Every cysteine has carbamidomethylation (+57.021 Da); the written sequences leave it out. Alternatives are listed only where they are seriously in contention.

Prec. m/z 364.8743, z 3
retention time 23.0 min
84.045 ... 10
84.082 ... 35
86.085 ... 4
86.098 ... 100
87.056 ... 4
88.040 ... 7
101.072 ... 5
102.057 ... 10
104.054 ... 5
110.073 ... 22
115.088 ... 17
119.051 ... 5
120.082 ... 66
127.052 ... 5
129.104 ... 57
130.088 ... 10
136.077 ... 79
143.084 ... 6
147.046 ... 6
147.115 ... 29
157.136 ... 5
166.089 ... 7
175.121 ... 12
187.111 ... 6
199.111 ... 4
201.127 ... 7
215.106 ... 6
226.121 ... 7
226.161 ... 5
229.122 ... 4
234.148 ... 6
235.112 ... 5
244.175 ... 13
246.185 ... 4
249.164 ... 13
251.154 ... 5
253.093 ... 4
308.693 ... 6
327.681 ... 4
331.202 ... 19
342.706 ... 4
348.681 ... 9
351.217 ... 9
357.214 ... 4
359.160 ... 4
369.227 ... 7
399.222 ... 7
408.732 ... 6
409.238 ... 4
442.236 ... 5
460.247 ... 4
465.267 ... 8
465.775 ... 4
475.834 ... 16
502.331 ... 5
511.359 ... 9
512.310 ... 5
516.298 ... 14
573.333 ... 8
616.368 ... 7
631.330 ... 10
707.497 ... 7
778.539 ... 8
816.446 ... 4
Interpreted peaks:
* 147.115 = y1 +K
* 234.148 = y2 +S
* 331.202 = y3 +P
* 460.247 = y4 +E
* 573.333 = y5 +L
* 351.217 = y6++ +K
* 816.446 = y7 +D
* 408.732 = y7++
* 129.104 = y1-H2O
* 130.088 = y1-NH3
* 442.236 = y4-H2O
* 342.706 = y6-NH3++
* 249.164 = a2
* 84.045 = Imm-E-H2O
* 84.082 = Imm-K-NH3
* 86.098 = Imm-L/I
* 88.040 = Imm-D
* 102.057 = Imm-E
* 136.077 = Imm-Y
Rank 1: YLDKLEPSK - high
Formula: C50H81N11O16 | Error: +13.5 ppm | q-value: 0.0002 | From protein: ATP synthase F(1) complex subunit alpha, mitochondrial (ATP5F1A, P25705) | Organism: Homo sapiens | Measured neutral mass: 1091.601 Da | Specificity: one end was not made by the enzyme | Stretches of unproven order: Y1-L2

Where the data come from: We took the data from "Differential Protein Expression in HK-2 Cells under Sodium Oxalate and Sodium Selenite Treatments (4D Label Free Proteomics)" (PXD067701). organism=Homo sapiens. Conditions of this sample: strain: HK-2; material: cells. Proteins were digested with trypsin. Run on Q Exactive, fragmented with HCD.